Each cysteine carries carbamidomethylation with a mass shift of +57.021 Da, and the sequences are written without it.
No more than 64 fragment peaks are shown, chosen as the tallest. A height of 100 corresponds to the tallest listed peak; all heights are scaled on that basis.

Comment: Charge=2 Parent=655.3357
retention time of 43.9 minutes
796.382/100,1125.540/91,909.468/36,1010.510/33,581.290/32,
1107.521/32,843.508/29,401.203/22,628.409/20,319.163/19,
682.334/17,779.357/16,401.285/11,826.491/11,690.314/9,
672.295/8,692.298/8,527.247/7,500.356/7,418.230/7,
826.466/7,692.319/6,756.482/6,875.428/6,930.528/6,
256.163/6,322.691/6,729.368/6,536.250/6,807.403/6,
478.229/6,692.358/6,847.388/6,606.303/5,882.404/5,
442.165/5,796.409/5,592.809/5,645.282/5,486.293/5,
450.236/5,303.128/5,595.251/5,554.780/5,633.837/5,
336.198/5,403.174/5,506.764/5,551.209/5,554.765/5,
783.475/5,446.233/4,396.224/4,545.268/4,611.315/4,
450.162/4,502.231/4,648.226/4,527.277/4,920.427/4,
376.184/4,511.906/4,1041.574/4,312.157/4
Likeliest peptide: AIDTINTYVGDK [firm, 99%]
Formula: C57H92N14O21
Theoretical neutral mass: 1308.6561 Da
Precursor mass error: +0.5 ppm
Matched intensity: 59%
Cleavages seen: 8 of 11
Order taken from the database: A1-I2, G10-K12
Matched peaks:
796.382/100 <y7>,1125.540/91 <y10>,909.468/36 <y8>,1010.510/33 <y9>,581.290/32 <y5>,
1107.521/32 <y10-H2O>,843.508/29 <?>,401.203/22 <b4>,628.409/20 <?>,319.163/19 <y3>,
682.334/17 <y6>,779.357/16 <y7-NH3>,401.285/11 <?>,826.491/11 <?>,690.314/9 <?>,
672.295/8 <?>,692.298/8 <?>,527.247/7 <?>,500.356/7 <?>,418.230/7 <y4>,
826.466/7 <?>,692.319/6 <?>,756.482/6 <?>,875.428/6 <b8-NH3>,930.528/6 <?>,
256.163/6 <?>,322.691/6 <?>,729.368/6 <b7>,536.250/6 <?>,807.403/6 <?>,
478.229/6 <int(NTYV)>,692.358/6 <?>,847.388/6 <?>,606.303/5 <?>,882.404/5 <?>,
442.165/5 <?>,796.409/5 <?>,592.809/5 <?>,645.282/5 <?>,486.293/5 <?>,
450.236/5 <?>,303.128/5 <?>,595.251/5 <?>,554.780/5 <?>,633.837/5 <?>,
336.198/5 <?>,403.174/5 <?>,506.764/5 <?>,551.209/5 <?>,554.765/5 <y10-NH3 2+>,
783.475/5 <?>,446.233/4 <y8-H2O 2+>,396.224/4 <?>,545.268/4 <?>,611.315/4 <?>,
450.162/4 <?>,502.231/4 <?>,648.226/4 <?>,527.277/4 <?>,920.427/4 <?>,
376.184/4 <?>,511.906/4 <?>,1041.574/4 <?>,312.157/4 <?>

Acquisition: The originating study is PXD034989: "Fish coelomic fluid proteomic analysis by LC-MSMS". Protein digestion was performed with trypsin. The mass spectrometer was timsTOF Pro.